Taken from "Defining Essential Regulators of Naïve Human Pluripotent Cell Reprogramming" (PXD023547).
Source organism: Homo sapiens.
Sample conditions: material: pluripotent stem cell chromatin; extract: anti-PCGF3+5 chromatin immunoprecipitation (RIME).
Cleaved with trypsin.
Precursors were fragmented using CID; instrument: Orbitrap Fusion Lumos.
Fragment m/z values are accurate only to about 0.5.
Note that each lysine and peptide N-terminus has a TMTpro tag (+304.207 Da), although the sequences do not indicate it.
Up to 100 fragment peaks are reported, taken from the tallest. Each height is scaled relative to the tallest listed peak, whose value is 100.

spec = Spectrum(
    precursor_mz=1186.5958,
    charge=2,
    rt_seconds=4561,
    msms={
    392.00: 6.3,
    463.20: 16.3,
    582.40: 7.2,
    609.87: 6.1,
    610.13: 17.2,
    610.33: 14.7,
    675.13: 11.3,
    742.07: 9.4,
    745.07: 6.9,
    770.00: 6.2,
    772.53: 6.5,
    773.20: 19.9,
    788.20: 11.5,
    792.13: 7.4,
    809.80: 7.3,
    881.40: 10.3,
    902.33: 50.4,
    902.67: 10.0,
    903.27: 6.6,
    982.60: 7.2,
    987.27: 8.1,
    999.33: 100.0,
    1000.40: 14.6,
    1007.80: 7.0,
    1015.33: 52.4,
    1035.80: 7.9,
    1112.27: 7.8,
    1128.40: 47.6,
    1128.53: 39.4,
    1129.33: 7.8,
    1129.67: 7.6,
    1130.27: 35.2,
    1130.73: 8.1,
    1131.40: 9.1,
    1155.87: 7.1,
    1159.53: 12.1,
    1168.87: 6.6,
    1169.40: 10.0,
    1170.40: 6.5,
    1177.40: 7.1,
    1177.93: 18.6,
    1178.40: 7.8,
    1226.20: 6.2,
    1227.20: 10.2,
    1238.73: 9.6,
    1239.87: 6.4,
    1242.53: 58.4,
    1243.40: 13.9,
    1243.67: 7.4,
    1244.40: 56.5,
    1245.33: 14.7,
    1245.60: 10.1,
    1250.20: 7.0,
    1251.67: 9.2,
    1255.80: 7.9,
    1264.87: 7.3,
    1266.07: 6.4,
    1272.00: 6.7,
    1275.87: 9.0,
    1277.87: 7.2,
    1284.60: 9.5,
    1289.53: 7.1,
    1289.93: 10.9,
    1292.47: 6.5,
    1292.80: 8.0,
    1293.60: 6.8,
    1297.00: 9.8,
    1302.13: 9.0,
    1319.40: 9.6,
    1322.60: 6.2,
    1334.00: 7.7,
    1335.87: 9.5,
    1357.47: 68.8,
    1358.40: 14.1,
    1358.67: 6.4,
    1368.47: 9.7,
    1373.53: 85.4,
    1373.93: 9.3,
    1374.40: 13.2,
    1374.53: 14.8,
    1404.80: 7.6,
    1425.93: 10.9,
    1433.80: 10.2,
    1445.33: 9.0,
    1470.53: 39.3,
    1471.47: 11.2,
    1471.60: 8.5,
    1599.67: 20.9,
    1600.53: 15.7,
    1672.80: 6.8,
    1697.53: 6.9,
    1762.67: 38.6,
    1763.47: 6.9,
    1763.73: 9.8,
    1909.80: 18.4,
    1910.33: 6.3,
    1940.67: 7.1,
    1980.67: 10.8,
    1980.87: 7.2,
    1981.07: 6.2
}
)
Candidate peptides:
1) SAFYEILNMPNLNEEQR: very strong
Formula: C98[13C]7H163N25[15N]2O33S | Precursor error: -1.4 ppm | Bond coverage: 12 of 16 | Source protein: Immunoglobulin G-binding protein A (spa, P38507) | Location: 106-122 | Taxon: Staphylococcus aureus | Peptide ends: one end was not made by the enzyme | Stretches of unproven order: P10-N11, N13-E14, E15-R17
Peaks accounted for: 392.00 = b1; 463.20 = b2; 610.13 = b3; 675.13 = y5; 773.20 = b4; 788.20 = y6; 902.33 = y7 or b5; 987.27 = a6; 999.33 = y8; 1000.40 = y8 M+1; 1015.33 = b6; 1112.27 = y9-H2O; 1128.40 = b7; 1130.27 = y9; 1177.40 = precursor-H2O 2+; 1242.53 = b8; 1243.40 = b8 M+1; 1244.40 = y10; 1245.33 = y10 M+1; 1357.47 = y11; 1358.40 = y11 M+1; 1373.53 = b9; 1470.53 = y12; 1471.47 = y12 M+1; 1599.67 = y13; 1600.53 = y13 M+1; 1697.53 = b12; 1762.67 = y14; 1909.80 = y15; 1940.67 = b14; 1980.67 = y16